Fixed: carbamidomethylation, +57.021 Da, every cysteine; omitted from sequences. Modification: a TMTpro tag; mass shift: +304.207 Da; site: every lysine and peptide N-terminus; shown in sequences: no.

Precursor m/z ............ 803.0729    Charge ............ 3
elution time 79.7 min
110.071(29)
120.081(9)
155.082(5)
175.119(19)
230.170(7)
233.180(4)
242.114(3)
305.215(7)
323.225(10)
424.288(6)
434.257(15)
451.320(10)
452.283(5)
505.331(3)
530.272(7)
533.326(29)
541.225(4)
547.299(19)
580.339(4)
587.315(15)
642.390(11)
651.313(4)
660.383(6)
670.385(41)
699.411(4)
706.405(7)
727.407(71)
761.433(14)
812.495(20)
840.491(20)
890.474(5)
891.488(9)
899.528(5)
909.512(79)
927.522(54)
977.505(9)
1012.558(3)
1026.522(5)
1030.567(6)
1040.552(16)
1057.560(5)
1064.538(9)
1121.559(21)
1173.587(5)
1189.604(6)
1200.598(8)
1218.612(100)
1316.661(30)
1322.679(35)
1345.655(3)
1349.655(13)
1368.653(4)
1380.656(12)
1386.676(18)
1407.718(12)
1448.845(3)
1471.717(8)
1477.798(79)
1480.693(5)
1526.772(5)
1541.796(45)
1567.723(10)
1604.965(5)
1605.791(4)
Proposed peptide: EVHGISMMPGSSETLPAGFR
P(correct): 0.99
Formula: C98[13C]7H168N26[15N]2O32S2; Calculated mass: 2406.1996 Da; Precursor error: -1.2 ppm; Share of listed intensity explained: 64%; Bond coverage: 16 of 19; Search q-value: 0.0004; From protein: PTPRF interacting protein alpha 2 (Ppfia2, A0A8I6AM56); Residues: 1209-1228; Protein's organism: Rattus norvegicus; Precursor neutral mass: 2406.197 Da
Ions assigned: 175.12 y1; 547.30 y5; 660.38 y6; 761.43 y7; 890.47 y8; 977.51 y9; 1064.54 y10; 1121.56 y11; 1218.61 y12; 1349.66 y13; 1480.69 y14; 1567.72 y15; 434.26 b1; 533.33 b2; 670.39 b3; 727.41 b4; 840.49 b5; 927.52 b6; 1189.60 b8; 530.27 y5-NH3; 1200.60 y12-H2O; 909.51 b6-H2O; 1040.55 b7-H2O; 505.33 a2; 642.39 a3; 699.41 a4; 812.50 a5; 899.53 a6; 155.08 internal-PG; 242.11 internal-PGS; 110.07 immonium H; 120.08 immonium F; 305.22 whole tag

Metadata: Species sampled: Rattus norvegicus. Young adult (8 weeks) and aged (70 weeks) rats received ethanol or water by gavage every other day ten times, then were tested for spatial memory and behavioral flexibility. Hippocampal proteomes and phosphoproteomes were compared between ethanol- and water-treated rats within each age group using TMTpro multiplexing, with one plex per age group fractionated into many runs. Recorded for this sample: material: hippocampus; time: young adult (8 weeks old at start); tmt mix: ethanol gavage and water gavage rats; fraction: 1. Peptides were generated by digestion with trypsin. The instrument in this experiment was Q Exactive HF.